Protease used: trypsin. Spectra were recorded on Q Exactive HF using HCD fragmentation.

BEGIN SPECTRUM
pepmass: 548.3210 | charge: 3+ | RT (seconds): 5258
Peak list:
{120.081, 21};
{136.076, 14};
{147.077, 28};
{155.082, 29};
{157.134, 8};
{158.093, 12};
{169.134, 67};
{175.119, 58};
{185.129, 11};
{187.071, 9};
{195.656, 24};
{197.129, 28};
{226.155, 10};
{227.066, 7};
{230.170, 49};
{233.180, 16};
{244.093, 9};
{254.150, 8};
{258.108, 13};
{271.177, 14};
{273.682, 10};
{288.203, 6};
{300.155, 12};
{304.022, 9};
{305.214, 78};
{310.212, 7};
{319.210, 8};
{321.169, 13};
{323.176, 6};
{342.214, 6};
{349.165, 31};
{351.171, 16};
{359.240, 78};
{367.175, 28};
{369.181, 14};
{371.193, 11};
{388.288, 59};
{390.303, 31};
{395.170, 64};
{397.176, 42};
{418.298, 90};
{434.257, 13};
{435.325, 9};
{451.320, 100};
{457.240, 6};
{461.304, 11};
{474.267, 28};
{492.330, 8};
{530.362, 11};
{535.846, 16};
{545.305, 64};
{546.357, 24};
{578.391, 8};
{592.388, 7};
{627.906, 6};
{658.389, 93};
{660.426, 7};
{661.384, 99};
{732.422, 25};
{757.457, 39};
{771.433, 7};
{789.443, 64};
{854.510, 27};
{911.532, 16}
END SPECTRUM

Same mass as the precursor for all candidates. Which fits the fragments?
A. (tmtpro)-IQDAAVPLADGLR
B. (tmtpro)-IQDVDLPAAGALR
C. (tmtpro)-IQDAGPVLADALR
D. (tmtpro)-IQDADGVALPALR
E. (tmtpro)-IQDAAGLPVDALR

(tmtpro)-IQDAGPVLADALR (C). Counting the matched b and y ions gives 7 for A, 6 for B, 14 for C, 8 for D and 9 for E.

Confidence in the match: confident, 99%
Fragment assignments: {"155.082": "int(GP)", "157.134": "int(LA-CO)", "158.093": "y1-NH3", "169.134": "int(PV-CO)", "175.119": "y1", "185.129": "int(LA)", "187.071": "int(DA)", "197.129": "int(PV)", "244.093": "int(QD)", "254.150": "int(GPV)", "258.108": "int(ADA)", "271.177": "y2-NH3", "288.203": "y2", "300.155": "int(LAD)", "305.214": "tag ion", "310.212": "int(PVL)", "342.214": "y3-NH3", "359.240": "y3", "371.193": "int(LADA)", "390.303": "a1", "418.298": "b1", "457.240": "y4-NH3", "474.267": "y4", "545.305": "y5", "546.357": "b2", "658.389": "y6", "661.384": "b3", "732.422": "b4", "757.457": "y7", "771.433": "b5-H2O", "789.443": "b5", "854.510": "y8", "911.532": "y9"}